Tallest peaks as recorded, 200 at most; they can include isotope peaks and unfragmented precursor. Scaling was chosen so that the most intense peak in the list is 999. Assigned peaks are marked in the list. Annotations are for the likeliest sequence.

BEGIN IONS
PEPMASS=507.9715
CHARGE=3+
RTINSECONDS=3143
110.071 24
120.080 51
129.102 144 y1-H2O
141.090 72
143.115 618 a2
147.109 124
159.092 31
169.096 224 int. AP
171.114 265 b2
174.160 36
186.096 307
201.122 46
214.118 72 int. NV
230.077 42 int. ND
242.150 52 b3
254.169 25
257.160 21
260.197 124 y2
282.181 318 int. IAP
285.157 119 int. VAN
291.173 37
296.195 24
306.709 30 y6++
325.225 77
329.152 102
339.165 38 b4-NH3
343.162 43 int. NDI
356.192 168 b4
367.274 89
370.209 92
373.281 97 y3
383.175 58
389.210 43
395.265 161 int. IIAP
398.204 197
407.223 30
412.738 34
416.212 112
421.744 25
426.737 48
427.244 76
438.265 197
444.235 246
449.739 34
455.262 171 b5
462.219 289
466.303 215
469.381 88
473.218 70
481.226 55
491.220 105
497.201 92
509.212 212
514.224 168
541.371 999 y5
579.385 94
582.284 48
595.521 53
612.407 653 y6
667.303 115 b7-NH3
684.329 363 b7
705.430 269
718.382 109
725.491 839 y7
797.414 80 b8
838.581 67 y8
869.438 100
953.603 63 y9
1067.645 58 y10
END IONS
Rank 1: AVANVNDIIAPALIK
Match confidence: 99%
Competing matches: none in contention
Modifications: none; Calculated monoisotopic mass: 1520.8926 Da; Precursor mass error: +0.0 ppm; Matched intensity: 58%; Bond coverage: 11 of 14

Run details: Cleaved with trypsin.